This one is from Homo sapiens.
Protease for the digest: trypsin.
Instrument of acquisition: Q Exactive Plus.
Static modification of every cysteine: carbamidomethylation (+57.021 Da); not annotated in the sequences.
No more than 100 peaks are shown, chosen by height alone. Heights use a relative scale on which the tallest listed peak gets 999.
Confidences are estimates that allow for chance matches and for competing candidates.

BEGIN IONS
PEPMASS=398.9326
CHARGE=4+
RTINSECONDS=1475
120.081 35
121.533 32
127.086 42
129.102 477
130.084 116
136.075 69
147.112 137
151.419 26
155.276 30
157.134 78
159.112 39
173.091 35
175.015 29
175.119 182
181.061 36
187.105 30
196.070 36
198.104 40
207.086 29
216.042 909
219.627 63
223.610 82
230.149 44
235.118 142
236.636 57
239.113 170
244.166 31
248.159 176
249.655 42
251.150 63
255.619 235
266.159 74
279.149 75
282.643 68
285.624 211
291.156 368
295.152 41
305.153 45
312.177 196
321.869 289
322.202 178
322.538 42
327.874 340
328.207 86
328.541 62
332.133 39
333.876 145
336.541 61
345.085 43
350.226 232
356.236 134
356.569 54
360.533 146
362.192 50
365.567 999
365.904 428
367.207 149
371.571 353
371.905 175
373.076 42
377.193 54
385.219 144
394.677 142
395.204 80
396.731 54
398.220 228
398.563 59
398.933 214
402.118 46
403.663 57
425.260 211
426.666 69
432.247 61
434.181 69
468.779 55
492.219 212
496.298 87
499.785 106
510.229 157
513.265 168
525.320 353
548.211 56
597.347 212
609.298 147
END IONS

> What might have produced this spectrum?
{"HKEDVY(ph)ENLHTK": "99%"}

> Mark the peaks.
147.112 y1, 248.159 y2, 385.219 y3, 249.655 y4²⁺, 266.159 b2, 395.204 b3, 198.104 b3²⁺, 510.229 b4, 255.619 b4²⁺, 609.298 b5, 305.153 b5²⁺, 426.666 b6²⁺, 548.211 b8²⁺, 129.102 y1-H2O, 130.084 y1-NH3, 230.149 y2-H2O, 362.192 y6-H2O²⁺, 377.193 b3-H2O, 492.219 b4-H2O, 367.207 a3, 394.677 prec-NH3⁴⁺, 398.933 prec⁴⁺, 136.075 imm. Y, 216.042 imm. Y(ph)

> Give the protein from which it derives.
Tyrosine-protein phosphatase non-receptor type 6 (PTPN6, P29350), residues 559 to 570.

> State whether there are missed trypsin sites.
The missed-cleavage count is 1, with no cut after K2.